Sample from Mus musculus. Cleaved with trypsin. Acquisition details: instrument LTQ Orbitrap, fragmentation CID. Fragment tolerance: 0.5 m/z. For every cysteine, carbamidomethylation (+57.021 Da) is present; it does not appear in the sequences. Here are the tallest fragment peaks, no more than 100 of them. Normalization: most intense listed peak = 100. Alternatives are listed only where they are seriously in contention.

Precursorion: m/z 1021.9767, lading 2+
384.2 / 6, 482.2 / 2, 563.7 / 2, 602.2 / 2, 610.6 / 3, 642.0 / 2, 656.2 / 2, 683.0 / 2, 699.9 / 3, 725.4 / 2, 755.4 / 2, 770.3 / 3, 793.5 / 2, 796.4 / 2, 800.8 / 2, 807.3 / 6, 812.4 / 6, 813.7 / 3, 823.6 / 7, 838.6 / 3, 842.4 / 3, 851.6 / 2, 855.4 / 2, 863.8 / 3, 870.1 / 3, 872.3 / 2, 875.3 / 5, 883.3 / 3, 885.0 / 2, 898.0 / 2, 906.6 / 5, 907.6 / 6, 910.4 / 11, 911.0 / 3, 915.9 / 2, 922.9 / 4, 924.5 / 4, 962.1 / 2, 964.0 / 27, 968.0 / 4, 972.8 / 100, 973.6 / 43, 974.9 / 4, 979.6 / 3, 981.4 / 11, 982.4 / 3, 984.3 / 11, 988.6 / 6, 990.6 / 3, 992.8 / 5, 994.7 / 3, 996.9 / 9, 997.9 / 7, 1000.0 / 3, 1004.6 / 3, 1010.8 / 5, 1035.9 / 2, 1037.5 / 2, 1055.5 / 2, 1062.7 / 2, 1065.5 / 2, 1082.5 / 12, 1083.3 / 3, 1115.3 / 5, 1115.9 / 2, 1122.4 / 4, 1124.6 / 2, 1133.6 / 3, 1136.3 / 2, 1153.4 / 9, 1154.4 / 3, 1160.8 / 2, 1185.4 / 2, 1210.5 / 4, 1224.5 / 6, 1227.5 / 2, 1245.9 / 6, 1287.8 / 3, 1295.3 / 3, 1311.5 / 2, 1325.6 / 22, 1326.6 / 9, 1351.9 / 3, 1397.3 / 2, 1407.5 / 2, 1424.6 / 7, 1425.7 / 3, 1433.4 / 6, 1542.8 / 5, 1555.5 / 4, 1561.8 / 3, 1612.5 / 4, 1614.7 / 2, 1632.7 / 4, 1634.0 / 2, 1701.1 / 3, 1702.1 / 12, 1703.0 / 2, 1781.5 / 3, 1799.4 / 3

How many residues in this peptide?
The peptide is 20 residues long.

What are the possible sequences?
TEEAGMVTAATASNVKAS[Phospho]PK (high)

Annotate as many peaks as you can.
y4-H3PO4 = 384.2; y7-H3PO4 = 725.4; y8-H3PO4 = 812.4; y17++ = 842.4; b9-H2O = 872.3; y9-H3PO4 = 883.3; y8 = 910.4; precursor-H3PO4++ = 972.8; y9 = 981.4; y9 13C = 982.4; y10-H3PO4 = 984.3; y11-H3PO4 = 1055.5; y10 = 1082.5; y10 13C = 1083.3; b12 = 1133.6; y11 = 1153.4; y11 13C = 1154.4; y12 = 1224.5; y13 = 1325.6; y14 = 1424.6; y14 13C = 1425.7; b16 = 1561.8; b17-H2O = 1614.7; b17 = 1632.7

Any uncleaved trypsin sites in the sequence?
The sequence shows 1: after K16.